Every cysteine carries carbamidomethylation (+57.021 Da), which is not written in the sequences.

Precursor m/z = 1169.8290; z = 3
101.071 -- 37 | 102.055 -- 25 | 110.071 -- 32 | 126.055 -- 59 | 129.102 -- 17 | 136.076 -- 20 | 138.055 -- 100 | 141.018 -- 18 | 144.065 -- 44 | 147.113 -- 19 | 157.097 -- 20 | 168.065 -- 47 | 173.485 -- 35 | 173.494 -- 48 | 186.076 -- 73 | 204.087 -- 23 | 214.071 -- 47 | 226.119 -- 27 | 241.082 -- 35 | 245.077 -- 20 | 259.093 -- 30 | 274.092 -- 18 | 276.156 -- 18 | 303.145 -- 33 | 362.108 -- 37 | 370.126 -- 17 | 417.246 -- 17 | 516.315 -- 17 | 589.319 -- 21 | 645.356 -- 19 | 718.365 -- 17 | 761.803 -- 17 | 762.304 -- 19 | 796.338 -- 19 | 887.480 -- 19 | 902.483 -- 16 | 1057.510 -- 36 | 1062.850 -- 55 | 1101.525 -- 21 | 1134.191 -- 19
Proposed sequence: not identified
Neutral mass: 3506.465 Da

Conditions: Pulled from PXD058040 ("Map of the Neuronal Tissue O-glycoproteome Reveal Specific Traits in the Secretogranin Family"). Source organism: Homo sapiens. Experimental condition: strain: SH-SY5Y; material: conditioned culture medium (secretome); genotype: wild type; medium: serum-free RPMI. The proteins underwent trypsin digestion. Acquired on Orbitrap Fusion with HCD.